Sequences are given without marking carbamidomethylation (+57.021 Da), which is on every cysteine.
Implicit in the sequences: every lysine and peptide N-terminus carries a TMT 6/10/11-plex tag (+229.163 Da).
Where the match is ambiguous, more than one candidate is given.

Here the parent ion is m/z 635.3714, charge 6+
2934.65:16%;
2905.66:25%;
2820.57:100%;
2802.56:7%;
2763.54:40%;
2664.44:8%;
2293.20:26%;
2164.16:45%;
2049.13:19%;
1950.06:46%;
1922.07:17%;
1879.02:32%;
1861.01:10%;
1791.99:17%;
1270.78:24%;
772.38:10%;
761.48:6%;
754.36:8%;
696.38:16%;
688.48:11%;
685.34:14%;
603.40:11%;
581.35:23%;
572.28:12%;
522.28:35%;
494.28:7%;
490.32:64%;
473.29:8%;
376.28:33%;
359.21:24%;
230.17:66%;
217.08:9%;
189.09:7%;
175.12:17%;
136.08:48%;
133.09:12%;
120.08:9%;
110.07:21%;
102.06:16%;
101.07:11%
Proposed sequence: TKPESSKGCESAVDELKGILGTLNK
Confidence: 99%
Chemical formula: C152[13C]20H293N36[15N]5O51S
Bond coverage: 13 of 24
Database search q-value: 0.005
Neutral mass: 3806.185 Da
Matched peaks: 376.28 y(1) +K; 490.32 y(2) +N; 603.40 y(3) +L; 761.48 y(5) +GT; 688.48 b(2) +TK; 1791.99 b(10); 1879.02 b(11) +S; 1950.06 b(12) +A; 2049.13 b(13) +V; 2164.16 b(14) +D; 2293.20 b(15) +E; 2763.54 b(17) +LK; 2820.57 b(18) +G; 473.29 y(2)-17; 1861.01 b(11)-18; 2802.56 b(18)-18; 1922.07 a(12); 189.09 internal ES-28; 217.08 internal ES; 102.06 imm. E; 230.17 tag ion

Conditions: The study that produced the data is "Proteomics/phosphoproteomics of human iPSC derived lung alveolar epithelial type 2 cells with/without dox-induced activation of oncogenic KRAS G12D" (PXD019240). Source species: Homo sapiens. Recorded for this sample: strain: iPSC line with NKX2-1 GFP and SFTPC tdTomato reporters; material: iPSC-derived alveolar epithelial type 2 cells; genotype: doxycycline-inducible KRAS G12D in AAVS1; extract: whole proteome; tmt mix: doxycycline vs vehicle. Peptides were generated by digestion with trypsin. These spectra were measured on Q Exactive HF-X. Multiply charged fragments may be listed at their singly charged m/z, since the data were charge-deconvoluted.